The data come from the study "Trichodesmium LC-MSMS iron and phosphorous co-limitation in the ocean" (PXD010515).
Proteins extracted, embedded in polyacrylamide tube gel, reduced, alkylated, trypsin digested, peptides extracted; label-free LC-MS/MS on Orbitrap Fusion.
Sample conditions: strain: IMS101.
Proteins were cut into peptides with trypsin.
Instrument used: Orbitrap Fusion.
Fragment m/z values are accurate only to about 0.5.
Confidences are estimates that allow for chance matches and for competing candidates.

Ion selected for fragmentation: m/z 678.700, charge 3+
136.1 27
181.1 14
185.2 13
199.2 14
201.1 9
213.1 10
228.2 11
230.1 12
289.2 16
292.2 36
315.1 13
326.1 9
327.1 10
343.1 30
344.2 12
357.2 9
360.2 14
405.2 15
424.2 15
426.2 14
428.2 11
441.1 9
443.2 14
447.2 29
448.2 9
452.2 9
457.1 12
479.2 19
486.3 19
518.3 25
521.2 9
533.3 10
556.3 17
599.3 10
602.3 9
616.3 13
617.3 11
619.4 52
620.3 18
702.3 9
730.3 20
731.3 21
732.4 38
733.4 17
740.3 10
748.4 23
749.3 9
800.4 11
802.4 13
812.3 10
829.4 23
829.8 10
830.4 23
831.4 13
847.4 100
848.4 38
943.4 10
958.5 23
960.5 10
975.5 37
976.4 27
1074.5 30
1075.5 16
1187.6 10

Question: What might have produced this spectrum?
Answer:
  YQIQTNVIVQDLTASAAAK, near certain, 99%

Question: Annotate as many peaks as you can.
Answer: 136.1: imm. Y, 201.1: y(2)-NH3, 289.2: y(3), 292.2: b(2), 343.1: y(4)-NH3, 360.2: y(4), 405.2: b(3), 424.2: y(9)(2+) or b(7)(2+), 447.2: y(5), 448.2: y(5) isotope, 518.3: y(6), 521.2: b(9)-H2O(2+), 533.3: b(4), 602.3: y(7)-NH3, 619.4: y(7), 620.3: y(7) isotope, 730.3: b(6)-H2O, 731.3: b(6)-NH3, 732.4: y(8), 733.4: y(8) isotope, 748.4: b(6), 749.3: b(6) isotope, 830.4: b(7)-NH3 or y(9)-NH3, 847.4: y(9) or b(7), 943.4: b(8)-NH3, 958.5: y(10)-NH3, 960.5: b(8), 975.5: y(10), 976.4: y(10) isotope, 1074.5: y(11), 1075.5: y(11) isotope, 1187.6: y(12) or b(10)